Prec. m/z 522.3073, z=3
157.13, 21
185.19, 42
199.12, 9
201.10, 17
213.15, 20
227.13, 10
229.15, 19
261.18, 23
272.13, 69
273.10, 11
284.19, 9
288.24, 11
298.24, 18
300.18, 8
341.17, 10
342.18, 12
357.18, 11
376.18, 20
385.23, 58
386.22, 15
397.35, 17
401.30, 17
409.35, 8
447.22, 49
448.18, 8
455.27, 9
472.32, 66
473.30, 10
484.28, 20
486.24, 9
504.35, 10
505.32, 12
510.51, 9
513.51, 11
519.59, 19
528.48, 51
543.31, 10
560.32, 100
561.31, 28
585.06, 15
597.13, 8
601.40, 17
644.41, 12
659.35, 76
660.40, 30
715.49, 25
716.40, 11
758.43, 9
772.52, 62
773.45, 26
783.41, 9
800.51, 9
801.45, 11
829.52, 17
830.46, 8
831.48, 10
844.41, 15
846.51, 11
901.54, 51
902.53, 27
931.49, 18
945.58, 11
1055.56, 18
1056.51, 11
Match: ALIVLPENNEAIIR
Chance of being right: 0.99
Alternative assignments: nothing close
Mods: none
Monoisotopic mass: 1563.8984 Da
Bonds covered: 10 of 13
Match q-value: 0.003
Neutral mass: 1563.900 Da
Ions assigned:
a(2) or y(1)-H2O 157.13
b(2) 185.19
y(2) 288.24
b(3) 298.24
b(4) 397.35
y(3) 401.30
y(4)-NH3 455.27
y(4) 472.32
y(4) iso1 473.30
b(5) 510.51
y(9)++ 528.48
y(10)++ 585.06
y(5) 601.40
y(6) 715.49
y(6) iso1 716.40
y(7) 829.52
y(7) iso1 830.46
y(9) 1055.56
y(9) iso1 1056.51

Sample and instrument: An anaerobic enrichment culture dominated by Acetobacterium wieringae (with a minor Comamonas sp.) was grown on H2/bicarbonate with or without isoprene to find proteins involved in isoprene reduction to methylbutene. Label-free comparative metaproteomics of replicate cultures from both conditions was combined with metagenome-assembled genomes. The sample: organism: enrichment culture (Acetobacterium wieringae and Comamonas sp.); material: cells; medium: H2/bicarbonate minimal medium; treatment: no isoprene; time: 10 days. The protein sample was treated with trypsin for digestion. Mass spectrometer: Orbitrap Fusion Lumos. Fragmentation method: HCD. Fragment tolerance: 0.5 m/z.